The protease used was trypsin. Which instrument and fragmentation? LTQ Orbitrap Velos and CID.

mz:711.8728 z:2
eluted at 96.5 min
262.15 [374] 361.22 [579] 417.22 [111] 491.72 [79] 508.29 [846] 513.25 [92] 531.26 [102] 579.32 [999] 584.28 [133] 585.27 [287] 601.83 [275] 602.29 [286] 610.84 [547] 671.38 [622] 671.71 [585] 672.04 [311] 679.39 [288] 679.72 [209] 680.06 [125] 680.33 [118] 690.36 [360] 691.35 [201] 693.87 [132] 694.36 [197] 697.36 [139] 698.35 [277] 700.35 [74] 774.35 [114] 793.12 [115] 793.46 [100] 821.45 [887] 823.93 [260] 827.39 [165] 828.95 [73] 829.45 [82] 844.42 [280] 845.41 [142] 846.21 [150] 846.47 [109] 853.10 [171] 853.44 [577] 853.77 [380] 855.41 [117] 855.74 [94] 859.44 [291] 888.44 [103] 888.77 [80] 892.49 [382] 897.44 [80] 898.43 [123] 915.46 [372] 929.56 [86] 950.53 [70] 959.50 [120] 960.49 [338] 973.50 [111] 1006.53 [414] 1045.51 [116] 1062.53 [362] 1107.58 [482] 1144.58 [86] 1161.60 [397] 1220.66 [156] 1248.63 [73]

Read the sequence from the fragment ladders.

A precursor at m/z 711.8728 with charge 2+ means a neutral mass of 1421.731 Da.

y ions read from the C-terminal end; the starting point is water plus a proton (19.018):
y2 262.15: +243.13 = perhaps D + K, or R + S (order unknown)
y3 361.22: +99.07 = V
y4 508.29: +147.07 = F
y5 579.32: +71.03 = A
y7 821.45: +242.13 = perhaps E + L/I, or K + N (order unknown)
y8 892.49: +71.04 = A
y9 1006.53: +114.04 = N
y10 1107.58: +101.05 = T
y11 1220.66: +113.08 = L/I
Subtracting the last y ion from MH+: 202.08 = perhaps A + M, or C + V, or D + S, or T + T (order unknown)

b ions read from the N-terminal end; the starting point is a proton (1.007):
b? 417.22: +416.21 = a gap (residues unknown)
b? 531.26: +114.04 = N
b? 844.42: +313.16 = a gap (residues unknown)
b? 915.46: +71.04 = A
b? 1062.53: +147.07 = F
b? 1161.60: +99.07 = V
b? 1248.63: +87.03 = S
From the last b ion to the whole peptide (MH+, less water): 156.10 = R

Sequence with mass gaps: <202.08>LTNA<242.13>AFVSR. Leu and Ile weigh the same, so both are written L.

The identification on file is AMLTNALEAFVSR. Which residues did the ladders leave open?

AM accounts for the 202.08 gap (calc. 202.078).
LE accounts for the 242.13 gap (calc. 242.127).
The peptide's calculated mass is 1421.734 Da.

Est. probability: 0.99
Matched peaks:
262.15 → y(2)
361.22 → y(3)
417.22 → b(4)
508.29 → y(4)
513.25 → b(5)-H2O
531.26 → b(5)
579.32 → y(5)
584.28 → b(6)-H2O
585.27 → b(6)-NH3
601.83 → y(11)-H2O 2+
610.84 → y(11) 2+
690.36 → y(6)-H2O
698.35 → b(7)-NH3
821.45 → y(7)
827.39 → b(8)-NH3
844.42 → b(8)
892.49 → y(8)
897.44 → b(9)-H2O
898.43 → b(9)-NH3
915.46 → b(9)
1006.53 → y(9)
1045.51 → b(10)-NH3
1062.53 → b(10)
1107.58 → y(10)
1144.58 → b(11)-NH3
1161.60 → b(11)
1220.66 → y(11)
1248.63 → b(12)